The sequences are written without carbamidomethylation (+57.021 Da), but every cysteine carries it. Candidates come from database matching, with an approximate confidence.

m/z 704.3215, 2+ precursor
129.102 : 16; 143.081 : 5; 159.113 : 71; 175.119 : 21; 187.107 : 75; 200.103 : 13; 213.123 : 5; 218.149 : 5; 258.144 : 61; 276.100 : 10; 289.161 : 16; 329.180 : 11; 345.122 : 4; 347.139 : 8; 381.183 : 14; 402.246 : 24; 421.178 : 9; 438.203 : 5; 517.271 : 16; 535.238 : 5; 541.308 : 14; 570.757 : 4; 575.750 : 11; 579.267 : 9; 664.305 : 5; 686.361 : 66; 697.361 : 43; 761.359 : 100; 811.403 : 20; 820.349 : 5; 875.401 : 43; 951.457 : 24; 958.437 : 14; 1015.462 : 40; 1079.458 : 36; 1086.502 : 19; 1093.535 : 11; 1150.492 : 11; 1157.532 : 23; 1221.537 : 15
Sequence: SVAAGM(+15.99)NPM(+15.99)DLNR, 0.99
Modified residues: oxidation on M6 and oxidation on M9 | Molecular formula: C55H94N18O21S2 | Calculated monoisotopic mass: 1406.6282 Da | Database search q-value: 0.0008 | Observed mass: 1406.628 Da
Assignments: 175.119 -> y1 | 289.161 -> y2 | 402.246 -> y3 | 517.271 -> y4 | 664.305 -> y5 | 761.359 -> y6 | 381.183 -> y6++ | 875.401 -> y7 | 438.203 -> y7++ | 1079.458 -> y9 | 1150.492 -> y10 | 575.750 -> y10++ | 1221.537 -> y11 | 187.107 -> b2 | 258.144 -> b3 | 329.180 -> b4 | 697.361 -> y6-CH4SO | 811.403 -> y7-CH4SO | 958.437 -> y8-CH4SO | 1015.462 -> y9-CH4SO | 1086.502 -> y10-CH4SO | 1157.532 -> y11-CH4SO | 159.113 -> a2 | 143.081 -> AA internal | 200.103 -> AAG internal | 276.100 -> AGM(+15.99) internal | 347.139 -> AAGM(+15.99) internal

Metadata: Proteins were proteolysed with trypsin.